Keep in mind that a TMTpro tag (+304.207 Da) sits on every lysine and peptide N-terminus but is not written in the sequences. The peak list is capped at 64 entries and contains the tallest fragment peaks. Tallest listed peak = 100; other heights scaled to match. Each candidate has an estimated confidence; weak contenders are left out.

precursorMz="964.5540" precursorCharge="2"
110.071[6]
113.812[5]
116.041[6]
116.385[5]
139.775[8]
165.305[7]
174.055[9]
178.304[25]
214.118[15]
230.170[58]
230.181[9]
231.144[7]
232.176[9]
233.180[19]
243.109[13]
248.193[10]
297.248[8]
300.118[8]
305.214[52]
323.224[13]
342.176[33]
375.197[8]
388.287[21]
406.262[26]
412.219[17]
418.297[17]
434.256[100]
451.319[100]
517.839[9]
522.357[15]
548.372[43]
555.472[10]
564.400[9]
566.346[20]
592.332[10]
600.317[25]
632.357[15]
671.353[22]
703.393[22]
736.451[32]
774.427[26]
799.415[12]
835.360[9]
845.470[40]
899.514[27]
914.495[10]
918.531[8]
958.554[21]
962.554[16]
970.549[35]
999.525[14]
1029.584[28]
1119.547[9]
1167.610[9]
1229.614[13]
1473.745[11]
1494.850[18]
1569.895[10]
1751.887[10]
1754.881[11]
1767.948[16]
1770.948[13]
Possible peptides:
1. EPTAAALAYGLDK - tentative
2. EPTAAAIAYGLDK - tentative
Measured neutral mass: 1927.093 Da
Peak annotations under the best match: 451.319 (y(1)) | 566.346 (y(2)) | 736.451 (y(4)) | 899.514 (y(5)) | 970.549 (y(6)) | 1494.850 (y(12)) | 434.256 (b(1)) | 632.357 (b(3)) | 703.393 (b(4)) | 774.427 (b(5)) | 845.470 (b(6)) | 958.554 (b(7)) | 1029.584 (b(8)) | 406.262 (a(1)) | 214.118 (int. AAA) | 412.219 (int. PTAAA) | 305.214 (cleaved tag)

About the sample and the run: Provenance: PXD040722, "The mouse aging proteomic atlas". Source species: Mus musculus. Sample details: strain: C57BL/6J; genotype: wild type; mixed in run: ages 6, 15, 24 and 30 months. Peptides were generated by digestion with trypsin. Analysis was carried out on Orbitrap Fusion Lumos.